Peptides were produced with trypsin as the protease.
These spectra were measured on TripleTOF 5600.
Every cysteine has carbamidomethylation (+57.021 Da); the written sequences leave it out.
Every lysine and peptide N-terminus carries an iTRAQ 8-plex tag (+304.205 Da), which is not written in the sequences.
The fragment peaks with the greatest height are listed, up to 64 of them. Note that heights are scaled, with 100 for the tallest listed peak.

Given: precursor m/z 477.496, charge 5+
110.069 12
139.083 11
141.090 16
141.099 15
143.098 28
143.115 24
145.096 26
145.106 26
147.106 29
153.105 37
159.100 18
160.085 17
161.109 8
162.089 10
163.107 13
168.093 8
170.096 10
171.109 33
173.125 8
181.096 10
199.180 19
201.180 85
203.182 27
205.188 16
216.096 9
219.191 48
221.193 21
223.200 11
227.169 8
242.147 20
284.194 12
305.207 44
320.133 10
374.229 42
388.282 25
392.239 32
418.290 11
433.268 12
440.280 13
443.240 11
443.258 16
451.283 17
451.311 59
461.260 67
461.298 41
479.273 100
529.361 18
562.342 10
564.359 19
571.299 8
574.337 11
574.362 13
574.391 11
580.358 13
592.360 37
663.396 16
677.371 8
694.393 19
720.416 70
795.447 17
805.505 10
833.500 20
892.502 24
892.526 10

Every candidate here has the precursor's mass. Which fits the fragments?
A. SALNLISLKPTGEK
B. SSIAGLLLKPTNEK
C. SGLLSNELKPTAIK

(B)
Tally of matched b and y ions: 3 for A, 12 for B and 3 for C.

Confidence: near certain
Fragment annotation:
242.15 → IAG internal
284.19 → GLL internal
392.24 → b1
451.28 → a2
451.31 → y1
461.26 → b2-H2O
479.27 → b2
562.34 → y2-H2O
564.36 → a3
574.36 → y10 3+
580.36 → y2
592.36 → b3
663.40 → b4
677.37 → y3-NH3
694.39 → y3
720.42 → b5
795.45 → y4
805.51 → a6
833.50 → b6
892.50 → y5